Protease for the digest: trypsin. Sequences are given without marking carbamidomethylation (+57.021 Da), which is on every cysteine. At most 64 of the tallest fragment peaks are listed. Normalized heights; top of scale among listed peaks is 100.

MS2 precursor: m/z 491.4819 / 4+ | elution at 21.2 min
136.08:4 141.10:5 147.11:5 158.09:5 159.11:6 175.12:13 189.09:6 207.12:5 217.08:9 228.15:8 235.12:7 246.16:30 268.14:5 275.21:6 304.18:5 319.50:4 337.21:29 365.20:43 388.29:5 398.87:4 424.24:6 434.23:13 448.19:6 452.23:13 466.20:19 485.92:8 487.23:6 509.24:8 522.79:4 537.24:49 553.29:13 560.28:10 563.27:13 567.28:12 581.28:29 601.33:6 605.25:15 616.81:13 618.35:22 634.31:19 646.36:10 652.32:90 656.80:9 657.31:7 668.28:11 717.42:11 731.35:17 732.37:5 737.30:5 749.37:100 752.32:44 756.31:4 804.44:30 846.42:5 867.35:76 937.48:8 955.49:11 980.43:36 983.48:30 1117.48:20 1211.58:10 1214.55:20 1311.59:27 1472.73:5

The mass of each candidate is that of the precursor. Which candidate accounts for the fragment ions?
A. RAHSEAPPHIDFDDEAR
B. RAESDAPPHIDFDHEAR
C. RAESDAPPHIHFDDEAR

Candidate A: RAHSEAPPHIDFDDEAR. b and y ions with a match: 18 for A, 3 for B and 6 for C.

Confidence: 99%
Fragment assignments: 175.12: y1, 246.16: y2, 605.25: y5, 752.32: y6, 867.35: y7, 980.43: y8, 1117.48: y9, 1214.55: y10, 1311.59: y11, 228.15: b2, 365.20: b3, 452.23: b4, 581.28: b5, 652.32: b6, 749.37: b7, 846.42: b8, 983.48: b9, 1211.58: b11, 158.09: y1-NH3, 434.23: b4-H2O, 563.27: b5-H2O, 634.31: b6-H2O, 337.21: a3, 424.24: a4, 487.23: prec-NH3^4, 189.09: internal-SE-CO, 207.12: internal-PH-CO, 217.08: internal-SE, 235.12: internal-PH, 560.28: internal-PPHID
Likely interfering peptide: HGGVDAMSVDDLKK, 3+, precursor 491.24. Ions: 147.11: y1, 275.21: y2, 388.29: y3, 466.20: b5, 537.24: b6, 618.35: y5, 668.28: b7, 717.42: y6, 804.44: y7